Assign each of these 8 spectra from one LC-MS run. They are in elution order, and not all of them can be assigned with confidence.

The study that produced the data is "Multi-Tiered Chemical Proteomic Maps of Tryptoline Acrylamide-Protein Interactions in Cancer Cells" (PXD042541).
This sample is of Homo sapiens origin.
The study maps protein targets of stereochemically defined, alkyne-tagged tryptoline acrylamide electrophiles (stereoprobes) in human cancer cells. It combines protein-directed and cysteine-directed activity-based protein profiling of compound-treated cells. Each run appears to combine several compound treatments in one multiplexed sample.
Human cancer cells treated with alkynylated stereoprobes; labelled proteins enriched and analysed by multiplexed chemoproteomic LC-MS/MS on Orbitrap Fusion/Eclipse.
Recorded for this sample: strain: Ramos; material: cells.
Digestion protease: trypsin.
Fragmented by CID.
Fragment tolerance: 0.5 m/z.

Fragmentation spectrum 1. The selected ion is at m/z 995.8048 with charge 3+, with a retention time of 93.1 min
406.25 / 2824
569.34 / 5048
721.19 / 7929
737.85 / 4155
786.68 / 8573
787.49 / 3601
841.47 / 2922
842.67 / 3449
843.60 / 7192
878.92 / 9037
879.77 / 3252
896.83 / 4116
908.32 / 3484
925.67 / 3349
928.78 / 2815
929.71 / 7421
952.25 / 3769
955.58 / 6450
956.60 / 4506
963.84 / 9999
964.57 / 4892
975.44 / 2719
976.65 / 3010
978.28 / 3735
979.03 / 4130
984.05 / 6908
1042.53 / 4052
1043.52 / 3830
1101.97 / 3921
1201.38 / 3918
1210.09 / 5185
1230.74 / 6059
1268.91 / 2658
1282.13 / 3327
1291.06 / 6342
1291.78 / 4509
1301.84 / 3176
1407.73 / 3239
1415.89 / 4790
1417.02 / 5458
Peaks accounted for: 878.92 b15++, 786.68 b13++, 955.58 y9, 1291.06 b23++, 1230.74 y12, 569.34 y5, 956.60 y9 isotope, 1042.53 y10, 1101.97 b20++, 925.67 b6, 1301.84 y13, 841.47 y8, 406.25 y4, 928.78 b16++, 1268.91 b10
Top candidate: (+304.21)-FSASDLTNGADGMLATSSNGSQYSGSR (confidence 0.90)
Elemental formula: C116[13C]7H194N34[15N]2O48S; Monoisotopic mass: 2984.3742 Da; Species: Homo sapiens; Observed mass: 2984.393 Da

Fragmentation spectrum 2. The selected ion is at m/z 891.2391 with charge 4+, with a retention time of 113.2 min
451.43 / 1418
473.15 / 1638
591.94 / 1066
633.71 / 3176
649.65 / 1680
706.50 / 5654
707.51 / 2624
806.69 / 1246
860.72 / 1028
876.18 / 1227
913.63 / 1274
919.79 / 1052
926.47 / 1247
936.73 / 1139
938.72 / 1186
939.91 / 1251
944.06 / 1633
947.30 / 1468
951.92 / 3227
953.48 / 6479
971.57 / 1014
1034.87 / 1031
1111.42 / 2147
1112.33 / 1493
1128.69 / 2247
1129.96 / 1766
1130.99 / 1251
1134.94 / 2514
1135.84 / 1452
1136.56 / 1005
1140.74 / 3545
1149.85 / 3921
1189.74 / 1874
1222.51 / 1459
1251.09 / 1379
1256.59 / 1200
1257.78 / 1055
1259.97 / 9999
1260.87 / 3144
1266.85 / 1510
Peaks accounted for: 706.50 y4, 633.71 b9++, 707.51 y4 isotope, 1128.69 b8, 473.15 y6++ or b6++, 451.43 y1, 926.47 b6-H2O or y6-H2O, 860.72 b13++
Top candidate: (+304.21)-NLNLNAALHPDEINIEILNDSHTPGTK(+304.21) (confidence 0.90)
Elemental formula: C143[13C]14H255N39[15N]4O50; Monoisotopic mass: 3560.9084 Da; Species: Homo sapiens; Observed mass: 3560.927 Da

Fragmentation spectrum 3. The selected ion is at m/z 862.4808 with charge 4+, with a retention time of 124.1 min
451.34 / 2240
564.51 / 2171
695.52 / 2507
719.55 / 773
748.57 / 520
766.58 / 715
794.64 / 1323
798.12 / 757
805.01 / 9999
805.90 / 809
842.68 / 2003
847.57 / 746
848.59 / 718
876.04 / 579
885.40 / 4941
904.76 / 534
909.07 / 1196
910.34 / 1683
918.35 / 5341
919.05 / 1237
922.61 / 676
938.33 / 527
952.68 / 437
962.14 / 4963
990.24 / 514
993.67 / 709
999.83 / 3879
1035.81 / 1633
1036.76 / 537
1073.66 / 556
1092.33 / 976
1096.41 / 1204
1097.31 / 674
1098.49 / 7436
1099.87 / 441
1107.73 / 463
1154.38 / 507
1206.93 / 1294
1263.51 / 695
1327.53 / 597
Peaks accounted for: 805.01 b19+++, 918.35 b22+++, 962.14 b23+++, 885.40 b21+++, 999.83 b24+++, 695.52 y3, 451.34 y1, 564.51 y2, 842.68 b20+++, 910.34 y21+++, 1035.81 y6, 794.64 y4, 1206.93 b19++, 719.55 b4, 848.59 b5, 1263.51 b20++, 922.61 y5, 1327.53 b21++, 1073.66 y16++, 1036.76 y6 isotope, 938.33 y14-H2O++, 748.57 y17+++
Top candidate: (+304.21)-EVADEVTRPRPSGEEVLQDIQVMLK(+304.21) (confidence 0.90)
Elemental formula: C137[13C]14H254N36[15N]4O48S; Monoisotopic mass: 3445.8736 Da; Species: Homo sapiens; Observed mass: 3445.894 Da

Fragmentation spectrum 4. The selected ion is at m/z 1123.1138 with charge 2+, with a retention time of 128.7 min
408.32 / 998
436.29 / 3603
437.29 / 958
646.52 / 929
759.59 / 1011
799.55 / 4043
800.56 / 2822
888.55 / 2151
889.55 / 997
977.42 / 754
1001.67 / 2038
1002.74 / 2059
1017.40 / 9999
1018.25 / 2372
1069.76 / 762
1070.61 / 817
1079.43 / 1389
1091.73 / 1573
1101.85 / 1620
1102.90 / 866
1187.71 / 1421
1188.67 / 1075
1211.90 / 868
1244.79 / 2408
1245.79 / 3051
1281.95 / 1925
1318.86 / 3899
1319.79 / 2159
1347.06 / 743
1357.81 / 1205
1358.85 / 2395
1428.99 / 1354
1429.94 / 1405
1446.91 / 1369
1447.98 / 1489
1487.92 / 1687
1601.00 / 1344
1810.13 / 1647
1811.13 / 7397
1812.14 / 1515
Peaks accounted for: 799.55 y7, 436.29 b1, 1244.79 b9 or y12, 888.55 b5, 1001.67 y9 or b6, 1810.13 y17, 1447.98 b11 isotope, 1187.71 y11, 1446.91 b11, 1428.99 b11-H2O, 1357.81 y13, 1188.67 y11 isotope, 759.59 b4, 408.32 a1, 889.55 b5 isotope, 437.29 b1 isotope, 646.52 b3
Top candidate: (+304.21)-MPLLELGGETTPPLSTER (confidence 0.90)
Elemental formula: C92[13C]7H166N22[15N]2O32S; Monoisotopic mass: 2244.1996 Da; Species: Homo sapiens; Observed mass: 2244.213 Da

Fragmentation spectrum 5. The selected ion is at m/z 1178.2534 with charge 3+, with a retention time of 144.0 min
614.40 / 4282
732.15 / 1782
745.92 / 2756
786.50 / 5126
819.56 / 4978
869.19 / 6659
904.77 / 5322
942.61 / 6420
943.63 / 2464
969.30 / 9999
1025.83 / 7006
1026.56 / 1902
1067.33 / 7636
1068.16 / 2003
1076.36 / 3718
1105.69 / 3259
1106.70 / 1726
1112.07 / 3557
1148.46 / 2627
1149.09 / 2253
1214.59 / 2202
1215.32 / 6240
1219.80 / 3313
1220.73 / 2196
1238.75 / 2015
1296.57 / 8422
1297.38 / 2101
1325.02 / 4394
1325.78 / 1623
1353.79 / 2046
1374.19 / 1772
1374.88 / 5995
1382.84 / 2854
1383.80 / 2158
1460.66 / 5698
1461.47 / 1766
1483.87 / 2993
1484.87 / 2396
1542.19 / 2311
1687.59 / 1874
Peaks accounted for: 969.30 b15++, 1296.57 b20++, 1067.33 b17-H2O++, 1025.83 b16++, 869.19 b13++, 942.61 y6, 1460.66 b24++, 904.77 b14++, 786.50 y4, 819.56 b12++, 1325.02 b21++, 614.40 y2, 1076.36 b17++, 1219.80 y8, 1105.69 y7, 1483.87 y10, 1382.84 y9, 745.92 b11++, 943.63 y6 isotope, 1484.87 y10 isotope, 1542.19 b25++, 1214.59 b19++, 1383.80 y9 isotope, 1353.79 b10, 1238.75 b9, 1374.19 b22++, 1106.70 y7 isotope
Top candidate: (+304.21)-TMVGFGPEDDHFVAELTYNYGVGDYK(+304.21) (confidence 0.99)
Elemental formula: C149[13C]14H236N32[15N]4O49S; Monoisotopic mass: 3531.7154 Da; Species: Homo sapiens; Observed mass: 3531.738 Da

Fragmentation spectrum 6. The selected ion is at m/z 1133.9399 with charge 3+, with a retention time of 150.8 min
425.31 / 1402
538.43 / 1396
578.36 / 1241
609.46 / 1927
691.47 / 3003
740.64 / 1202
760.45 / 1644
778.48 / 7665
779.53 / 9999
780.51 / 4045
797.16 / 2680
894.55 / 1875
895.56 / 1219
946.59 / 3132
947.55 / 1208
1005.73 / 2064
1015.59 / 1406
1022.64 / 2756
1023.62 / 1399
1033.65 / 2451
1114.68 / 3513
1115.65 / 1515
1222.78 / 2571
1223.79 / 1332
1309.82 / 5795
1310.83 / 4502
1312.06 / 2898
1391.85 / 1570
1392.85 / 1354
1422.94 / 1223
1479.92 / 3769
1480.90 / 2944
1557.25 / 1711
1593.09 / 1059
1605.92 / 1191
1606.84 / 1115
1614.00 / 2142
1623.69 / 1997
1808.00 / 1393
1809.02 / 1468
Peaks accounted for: 779.53 y7, 778.48 b5, 1309.82 y12, 1310.83 y12 isotope, 780.51 y7 isotope, 1479.92 y14, 1114.68 b9-H2O, 946.59 b7, 691.47 b4, 1480.90 y14 isotope, 1022.64 y9, 797.16 y15++, 1222.78 y11, 1033.65 b8, 609.46 y5, 894.55 y8, 1557.25 b29++, 760.45 b5-H2O, 1391.85 b12, 1115.65 b9-H2O isotope, 1809.02 b16 isotope, 1015.59 b8-H2O, 425.31 y3, 1023.62 y9 isotope, 538.43 y4, 1808.00 b16, 1392.85 b12 isotope, 1223.79 y11 isotope, 578.36 b3, 1422.94 y13, 895.56 y8 isotope, 947.55 b7 isotope, 740.64 y14++, 1605.92 b14, 1606.84 b14 isotope, 1593.09 y15
Top candidate: (+304.21)-EGSLSPASVGSDTLSDLGISSLQDGLALHIR (confidence 0.99)
Elemental formula: C139[13C]7H244N38[15N]2O52; Monoisotopic mass: 3398.7854 Da; Species: Homo sapiens; Observed mass: 3398.798 Da

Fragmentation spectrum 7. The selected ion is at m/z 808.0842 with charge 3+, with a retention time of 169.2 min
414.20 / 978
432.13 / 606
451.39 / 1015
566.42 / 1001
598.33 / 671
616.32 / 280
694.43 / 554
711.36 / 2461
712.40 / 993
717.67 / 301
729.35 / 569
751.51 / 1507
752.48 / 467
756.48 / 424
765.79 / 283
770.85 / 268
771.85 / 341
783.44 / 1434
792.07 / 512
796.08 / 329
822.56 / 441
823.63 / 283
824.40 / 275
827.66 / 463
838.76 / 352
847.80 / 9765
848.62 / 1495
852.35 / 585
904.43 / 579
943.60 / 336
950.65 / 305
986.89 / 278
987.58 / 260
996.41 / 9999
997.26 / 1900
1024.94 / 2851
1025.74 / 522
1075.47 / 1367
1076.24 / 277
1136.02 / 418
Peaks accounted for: 996.41 y17++, 847.80 y14++, 1024.94 y18++, 711.36 b7-H2O, 751.51 y4, 1075.47 y19++, 451.39 y1, 566.42 y2, 712.40 b7-H2O isotope, 414.20 b4-H2O, 598.33 b6-H2O, 432.13 b4, 729.35 b7, 694.43 y3, 792.07 b16-H2O++, 752.48 y4 isotope, 822.56 y5, 756.48 b15-H2O++, 950.65 y7, 823.63 y5 isotope, 616.32 b6
Top candidate: (+42.01)-AC(+57.02)TGPSLPSAFDILGAAGQDK(+304.21) (confidence 0.99)
Elemental formula: C99[13C]7H169N25[15N]2O35S; Monoisotopic mass: 2421.2171 Da; Species: Homo sapiens; Observed mass: 2421.231 Da

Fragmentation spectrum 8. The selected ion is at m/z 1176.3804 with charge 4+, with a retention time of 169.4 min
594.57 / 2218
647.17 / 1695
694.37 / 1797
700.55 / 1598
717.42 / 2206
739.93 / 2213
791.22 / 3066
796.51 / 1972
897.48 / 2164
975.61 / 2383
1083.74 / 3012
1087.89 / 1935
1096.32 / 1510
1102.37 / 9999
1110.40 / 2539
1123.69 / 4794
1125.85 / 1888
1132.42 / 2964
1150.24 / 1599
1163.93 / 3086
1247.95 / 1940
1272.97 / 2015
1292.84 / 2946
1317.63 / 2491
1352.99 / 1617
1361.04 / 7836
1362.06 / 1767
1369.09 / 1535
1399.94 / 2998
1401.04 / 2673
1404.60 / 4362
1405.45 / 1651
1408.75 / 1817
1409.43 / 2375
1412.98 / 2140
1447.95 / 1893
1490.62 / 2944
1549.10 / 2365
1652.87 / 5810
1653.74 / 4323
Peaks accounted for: 1102.37 y26+++, 791.22 y9++, 1399.94 b9, 1401.04 b9 isotope, 975.61 y13++, 717.42 b3, 1412.98 b23++, 796.51 b4-H2O, 1247.95 b20++, 1125.85 b17++
Top candidate: (+304.21)-EPWPLMELVPLDPENGQTSGEEAGLQPSK(+304.21)DEGVLK(+304.21) (confidence 0.60); or other (confidence 0.40)
Observed mass: 4701.492 Da